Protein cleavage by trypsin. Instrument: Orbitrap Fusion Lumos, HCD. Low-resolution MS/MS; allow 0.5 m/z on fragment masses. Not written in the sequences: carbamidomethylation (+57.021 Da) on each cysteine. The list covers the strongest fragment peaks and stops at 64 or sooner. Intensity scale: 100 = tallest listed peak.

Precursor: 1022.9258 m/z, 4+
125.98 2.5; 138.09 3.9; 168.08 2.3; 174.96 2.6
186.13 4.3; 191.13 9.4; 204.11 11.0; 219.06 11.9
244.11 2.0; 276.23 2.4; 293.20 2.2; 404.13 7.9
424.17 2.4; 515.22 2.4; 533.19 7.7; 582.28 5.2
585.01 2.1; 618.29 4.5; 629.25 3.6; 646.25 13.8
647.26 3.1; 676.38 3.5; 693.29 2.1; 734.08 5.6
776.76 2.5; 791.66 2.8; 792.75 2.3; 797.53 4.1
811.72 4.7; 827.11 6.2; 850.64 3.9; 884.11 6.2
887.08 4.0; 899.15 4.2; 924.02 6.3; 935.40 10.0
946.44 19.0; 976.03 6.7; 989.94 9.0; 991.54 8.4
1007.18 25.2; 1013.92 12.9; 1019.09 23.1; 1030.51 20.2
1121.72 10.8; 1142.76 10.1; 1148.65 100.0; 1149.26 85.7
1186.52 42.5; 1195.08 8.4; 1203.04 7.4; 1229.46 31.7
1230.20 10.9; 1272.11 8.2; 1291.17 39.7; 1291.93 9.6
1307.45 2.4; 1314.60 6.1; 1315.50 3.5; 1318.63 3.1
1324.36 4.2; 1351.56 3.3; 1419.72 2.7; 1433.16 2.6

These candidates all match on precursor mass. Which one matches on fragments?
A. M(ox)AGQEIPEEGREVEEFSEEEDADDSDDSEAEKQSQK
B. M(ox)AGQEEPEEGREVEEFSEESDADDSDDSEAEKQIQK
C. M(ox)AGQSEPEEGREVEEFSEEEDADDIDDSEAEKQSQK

A
Matches (b and y ions) = 26 for A, 16 for B and 12 for C.

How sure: 0.99
Explained peaks: y2²⁺ = 138.09, a2 = 191.13, b2 = 219.06, b3 = 276.23, b4 = 404.13, b5-H2O = 515.22, b5 = 533.19, y5 = 618.29, b6-NH3 = 629.25, b6 = 646.25, b6 iso1 = 647.26, y12²⁺ = 676.38, a10 or y27³⁺ = 1030.51, y20²⁺ = 1121.72, y30-H2O³⁺ or y30-NH3³⁺ = 1142.76, y30³⁺ = 1148.65, y21²⁺ = 1195.08, y32³⁺ = 1229.46, y33³⁺ or b34³⁺ = 1272.11, y34³⁺ = 1291.17, y12 = 1351.56